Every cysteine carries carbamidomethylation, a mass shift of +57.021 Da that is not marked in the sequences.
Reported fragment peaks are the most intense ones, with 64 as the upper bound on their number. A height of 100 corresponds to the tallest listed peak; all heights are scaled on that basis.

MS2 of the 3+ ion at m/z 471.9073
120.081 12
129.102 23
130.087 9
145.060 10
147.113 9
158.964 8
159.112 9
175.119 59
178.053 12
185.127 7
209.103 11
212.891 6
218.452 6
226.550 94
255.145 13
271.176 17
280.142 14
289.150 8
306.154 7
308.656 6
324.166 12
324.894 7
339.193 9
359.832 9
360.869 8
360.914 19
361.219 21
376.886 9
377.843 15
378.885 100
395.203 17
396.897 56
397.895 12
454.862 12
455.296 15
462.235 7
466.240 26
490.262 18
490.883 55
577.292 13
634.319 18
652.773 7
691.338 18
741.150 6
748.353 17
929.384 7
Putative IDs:
1) SVHAALSGGGSESVR, probability 99%
Monoisotopic mass: 1412.7008 Da
Error: -0.5 ppm
Share of listed intensity explained: 31%
Bonds covered: 10 of 14
Protein match: Riboflavin synthase (FOMPIDRAFT_1025294, S8FDY5)
Location: 205-219
What each peak is:
a2+: 159.112
y1+: 175.119
y5-H2O++: 280.142
y5++: 289.150
b3-H2O+: 306.154
y6-H2O++: 308.656
b3+: 324.166
y3+: 361.219
b4+: 395.203
b5+: 466.240
y4+: 490.262
y5+: 577.292
y6+: 634.319
y7+: 691.338
y8+: 748.353

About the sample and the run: Sample from Fomitopsis pinicola. Digestion protease: trypsin. Instrument: Orbitrap Exploris 480.